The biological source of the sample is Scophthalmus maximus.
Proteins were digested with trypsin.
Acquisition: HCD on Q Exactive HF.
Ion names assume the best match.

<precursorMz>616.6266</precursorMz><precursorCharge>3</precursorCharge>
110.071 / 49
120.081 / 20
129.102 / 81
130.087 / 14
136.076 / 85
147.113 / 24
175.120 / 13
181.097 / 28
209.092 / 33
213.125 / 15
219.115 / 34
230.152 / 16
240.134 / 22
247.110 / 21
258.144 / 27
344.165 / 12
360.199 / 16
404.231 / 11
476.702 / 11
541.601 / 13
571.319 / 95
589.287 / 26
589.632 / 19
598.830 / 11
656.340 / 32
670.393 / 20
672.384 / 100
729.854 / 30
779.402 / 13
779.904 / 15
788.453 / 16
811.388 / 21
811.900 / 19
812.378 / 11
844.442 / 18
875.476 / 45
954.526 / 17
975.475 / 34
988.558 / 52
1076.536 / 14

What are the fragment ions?
110.07: immonium H, 120.08: immonium F, 129.10: y1-H2O+, 130.09: y1-NH3+, 136.08: immonium Y, 147.11: y1+, 209.09: b2-H2O+, 258.14: y2-NH3+, 404.23: y7++, 571.32: y5+, 598.83: y10++, 656.34: y11++, 670.39: y6+, 729.85: y12++, 811.39: y13++, 954.53: y8+

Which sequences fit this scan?
EPYM(ox)DEIFHVPQAQK - 0.99

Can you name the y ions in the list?
y1, y5, y6, y7, y8, y10, y11, y12 and y13.

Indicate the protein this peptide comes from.
Dol-P-Glc:Glc(2)Man(9)GlcNAc(2)-PP-Dol alpha-1,2-glucosyltransferase (ALG10, A0A2U9B1Z2), residues 33 to 47.